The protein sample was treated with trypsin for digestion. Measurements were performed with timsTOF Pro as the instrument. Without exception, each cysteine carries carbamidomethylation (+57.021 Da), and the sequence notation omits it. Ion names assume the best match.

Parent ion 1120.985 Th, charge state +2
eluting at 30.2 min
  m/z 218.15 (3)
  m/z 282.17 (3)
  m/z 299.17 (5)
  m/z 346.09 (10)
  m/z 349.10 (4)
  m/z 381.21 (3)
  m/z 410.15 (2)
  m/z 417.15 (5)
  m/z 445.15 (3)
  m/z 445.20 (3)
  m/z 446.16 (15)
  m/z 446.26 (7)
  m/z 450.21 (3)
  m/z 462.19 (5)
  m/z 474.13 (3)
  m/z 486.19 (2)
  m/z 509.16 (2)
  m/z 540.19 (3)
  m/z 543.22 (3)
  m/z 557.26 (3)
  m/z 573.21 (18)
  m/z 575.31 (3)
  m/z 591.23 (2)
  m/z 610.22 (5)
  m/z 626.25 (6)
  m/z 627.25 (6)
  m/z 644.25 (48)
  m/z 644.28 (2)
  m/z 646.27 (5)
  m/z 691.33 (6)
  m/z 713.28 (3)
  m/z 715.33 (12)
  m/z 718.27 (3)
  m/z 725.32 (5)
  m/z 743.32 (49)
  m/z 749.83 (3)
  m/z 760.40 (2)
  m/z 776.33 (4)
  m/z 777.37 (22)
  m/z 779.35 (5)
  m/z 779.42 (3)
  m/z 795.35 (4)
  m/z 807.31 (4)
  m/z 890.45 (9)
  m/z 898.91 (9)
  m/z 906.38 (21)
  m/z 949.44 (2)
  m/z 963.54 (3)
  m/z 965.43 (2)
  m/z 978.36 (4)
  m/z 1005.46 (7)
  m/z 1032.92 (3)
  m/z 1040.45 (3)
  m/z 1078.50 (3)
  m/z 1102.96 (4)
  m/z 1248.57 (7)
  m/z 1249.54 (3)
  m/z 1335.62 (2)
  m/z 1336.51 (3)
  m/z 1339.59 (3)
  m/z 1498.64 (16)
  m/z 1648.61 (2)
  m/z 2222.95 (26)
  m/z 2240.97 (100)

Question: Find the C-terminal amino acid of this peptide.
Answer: K, lysine.

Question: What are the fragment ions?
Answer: 2240.97 = precursor; 743.32 = b7; 644.25 = b6; 777.37 = y7; 906.38 = b8; 573.21 = b5; 1498.64 = y13; 346.09 = b3; 898.91 = y16^2; 890.45 = y8; 1005.46 = y9; 1248.57 = y11; 446.26 = y4; 626.25 = b6-H2O; 725.32 = b7-H2O; 218.15 = y2; 575.31 = y5; 445.15 = b4; 749.83 = y13^2

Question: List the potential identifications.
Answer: DDDVQAVYSNEDISDEDLAK
Match confidence: firm

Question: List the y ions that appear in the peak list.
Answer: y2, y4, y5, y7, y8, y9, y11, y13 and y16.

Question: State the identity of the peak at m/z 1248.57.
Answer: The ion y11 accounts for m/z 1248.57: the last 11 residues (NEDISDEDLAK), charge 1+.